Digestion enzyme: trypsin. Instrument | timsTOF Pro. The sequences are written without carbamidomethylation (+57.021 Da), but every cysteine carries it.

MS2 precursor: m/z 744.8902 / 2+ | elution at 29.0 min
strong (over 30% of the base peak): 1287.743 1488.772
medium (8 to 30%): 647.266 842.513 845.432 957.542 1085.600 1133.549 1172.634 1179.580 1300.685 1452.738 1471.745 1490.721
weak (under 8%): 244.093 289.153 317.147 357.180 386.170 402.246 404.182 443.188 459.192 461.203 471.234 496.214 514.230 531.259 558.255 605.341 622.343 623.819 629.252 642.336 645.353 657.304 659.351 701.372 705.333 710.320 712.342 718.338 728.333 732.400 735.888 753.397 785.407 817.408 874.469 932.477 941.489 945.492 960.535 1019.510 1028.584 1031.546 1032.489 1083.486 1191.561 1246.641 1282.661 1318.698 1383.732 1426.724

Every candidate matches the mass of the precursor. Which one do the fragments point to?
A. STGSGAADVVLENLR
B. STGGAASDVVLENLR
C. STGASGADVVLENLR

Pick C, STGASGADVVLENLR. The b and y ion matches total 9 for A, 7 for B and 13 for C.

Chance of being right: 0.99
Peak assignments: 402.25 (y3); 842.51 (y7); 957.54 (y8); 1028.58 (y9); 1085.60 (y10); 1172.63 (y11); 622.34 (y12²⁺); 1300.69 (y13); 701.37 (y14²⁺); 317.15 (b4); 404.18 (b5); 461.20 (b6); 647.27 (b8); 642.34 (y13-NH3²⁺); 1383.73 (y14-H2O); 386.17 (b5-H2O); 443.19 (b6-H2O); 514.23 (b7-H2O); 629.25 (b8-H2O); 728.33 (b9-H2O); 289.15 (a4); 735.89 (p-H2O²⁺); 1488.77 (p); 244.09 (GAD internal); 357.18 (LEN internal)